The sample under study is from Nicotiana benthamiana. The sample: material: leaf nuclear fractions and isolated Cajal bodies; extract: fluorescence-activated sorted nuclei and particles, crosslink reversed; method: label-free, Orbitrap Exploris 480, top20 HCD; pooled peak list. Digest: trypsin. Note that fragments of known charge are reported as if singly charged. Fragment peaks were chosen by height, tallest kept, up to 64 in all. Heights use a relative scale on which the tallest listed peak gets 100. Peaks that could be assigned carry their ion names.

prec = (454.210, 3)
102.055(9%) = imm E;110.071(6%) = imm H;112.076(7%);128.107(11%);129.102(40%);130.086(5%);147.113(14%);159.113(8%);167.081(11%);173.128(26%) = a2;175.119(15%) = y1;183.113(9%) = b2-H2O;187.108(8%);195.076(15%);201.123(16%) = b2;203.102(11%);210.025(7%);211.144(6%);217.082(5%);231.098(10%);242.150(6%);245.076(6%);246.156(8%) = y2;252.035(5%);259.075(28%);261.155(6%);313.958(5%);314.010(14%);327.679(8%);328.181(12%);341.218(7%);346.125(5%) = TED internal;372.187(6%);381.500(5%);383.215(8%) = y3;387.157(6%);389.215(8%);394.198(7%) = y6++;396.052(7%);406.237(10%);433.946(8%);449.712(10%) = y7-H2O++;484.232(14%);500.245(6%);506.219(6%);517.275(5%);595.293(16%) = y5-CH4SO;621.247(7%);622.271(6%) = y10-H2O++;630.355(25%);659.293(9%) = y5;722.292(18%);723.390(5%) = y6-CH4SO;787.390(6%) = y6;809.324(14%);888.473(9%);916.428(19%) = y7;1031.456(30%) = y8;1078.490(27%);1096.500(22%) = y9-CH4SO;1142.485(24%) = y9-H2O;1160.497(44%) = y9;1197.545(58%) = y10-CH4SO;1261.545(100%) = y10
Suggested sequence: VTEDEKM(ox)EHAR
Reliability: 99%
Chemical formula: C54H89N17O22S
Calculated mass: 1359.6089 Da
Share of listed intensity explained: 51%
Bonds covered: 9 of 10
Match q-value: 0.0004
Observed mass: 1359.608 Da
Order not shown by the fragments: M7-E8